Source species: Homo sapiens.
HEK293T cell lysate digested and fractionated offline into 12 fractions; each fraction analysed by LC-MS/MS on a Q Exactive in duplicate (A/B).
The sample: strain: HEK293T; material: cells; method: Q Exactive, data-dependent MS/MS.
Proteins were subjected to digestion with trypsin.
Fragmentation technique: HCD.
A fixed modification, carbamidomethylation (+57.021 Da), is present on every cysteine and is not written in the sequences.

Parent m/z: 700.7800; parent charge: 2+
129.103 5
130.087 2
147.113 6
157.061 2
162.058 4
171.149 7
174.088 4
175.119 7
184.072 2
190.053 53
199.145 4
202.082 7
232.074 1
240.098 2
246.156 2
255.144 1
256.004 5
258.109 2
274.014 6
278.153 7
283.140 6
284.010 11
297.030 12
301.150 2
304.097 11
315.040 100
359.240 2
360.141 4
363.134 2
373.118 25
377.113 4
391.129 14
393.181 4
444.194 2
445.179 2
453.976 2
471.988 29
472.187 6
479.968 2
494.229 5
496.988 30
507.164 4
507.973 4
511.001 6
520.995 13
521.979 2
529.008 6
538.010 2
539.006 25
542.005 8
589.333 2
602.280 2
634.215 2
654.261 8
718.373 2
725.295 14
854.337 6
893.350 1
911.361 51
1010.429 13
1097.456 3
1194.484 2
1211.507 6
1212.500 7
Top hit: [+42.0106]-M[+15.9949]NSVGEACTDMK (0.99)
PTMs: acetylation on the N-terminus and oxidation on M1
Formula: C53H89N15O23S3
Intensity explained: 48%
Backbone bonds with an ion: 11 of 11
Source protein: TP53-regulated inhibitor of apoptosis 1 (TRIAP1, O43715)
Location: 1-12
Peak annotations: b1 (190.053), y8 (911.361), b3-H2O (373.118), b3 (391.129), y6 (725.295), y9 (1010.429), b2 (304.097), y5 (654.261), internal-NS (202.082), y2 (278.153), y11 M+1 (1212.500), y7 (854.337), b4-H2O (472.187), y11 (1211.507), internal-NSV-H2O (283.140), y1 (147.113), y4 (494.229), y1-H2O (129.103), internal-NS-CO (174.088), a1 (162.058), y3 (393.181), internal-CTD (377.113), y10 (1097.456), y1-NH3 (130.087), internal-NS-H2O (184.072), b2-CH4SO (240.098), internal-NSV (301.150), a3 (363.134), y11-NH3 (1194.484), internal-GEA (258.109), y8-H2O (893.350), internal-AC (232.074)